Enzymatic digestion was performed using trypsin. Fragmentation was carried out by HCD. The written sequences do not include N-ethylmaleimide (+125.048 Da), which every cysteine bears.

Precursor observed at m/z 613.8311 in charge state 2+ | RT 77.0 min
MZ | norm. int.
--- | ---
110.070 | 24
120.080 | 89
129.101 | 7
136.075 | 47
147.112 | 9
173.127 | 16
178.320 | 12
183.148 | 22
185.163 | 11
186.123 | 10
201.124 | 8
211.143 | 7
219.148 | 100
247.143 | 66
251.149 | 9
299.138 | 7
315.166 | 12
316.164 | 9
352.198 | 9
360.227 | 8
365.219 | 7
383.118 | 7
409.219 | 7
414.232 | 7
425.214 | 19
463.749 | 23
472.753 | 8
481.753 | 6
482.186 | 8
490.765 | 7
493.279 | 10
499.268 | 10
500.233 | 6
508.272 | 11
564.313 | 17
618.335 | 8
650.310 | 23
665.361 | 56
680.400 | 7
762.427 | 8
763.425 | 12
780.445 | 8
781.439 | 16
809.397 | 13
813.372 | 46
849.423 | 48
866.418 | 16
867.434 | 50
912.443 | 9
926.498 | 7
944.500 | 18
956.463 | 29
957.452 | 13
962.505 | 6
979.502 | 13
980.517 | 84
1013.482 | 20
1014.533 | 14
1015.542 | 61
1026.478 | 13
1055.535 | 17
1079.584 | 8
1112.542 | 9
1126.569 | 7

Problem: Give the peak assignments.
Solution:
ion	m/z
immonium F	120.080
y1-H2O	129.101
y1	147.112
y2-NH3	201.124
a2	219.148
b2	247.143
int IW[Oxidation]	316.164
b3	360.227
y3	365.219
y8-H2O²⁺	425.214
y9-H2O²⁺	481.753
y9²⁺	490.765
y5	493.279
y6	564.313
y7	665.361
y8-H2O	849.423
y8	867.434
y9-H2O	962.505
y9	980.517
y10	1079.584

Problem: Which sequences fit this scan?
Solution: FVIW[Oxidation]TAGAFAK
Estimated probability: 90%
Other possibilities: nothing close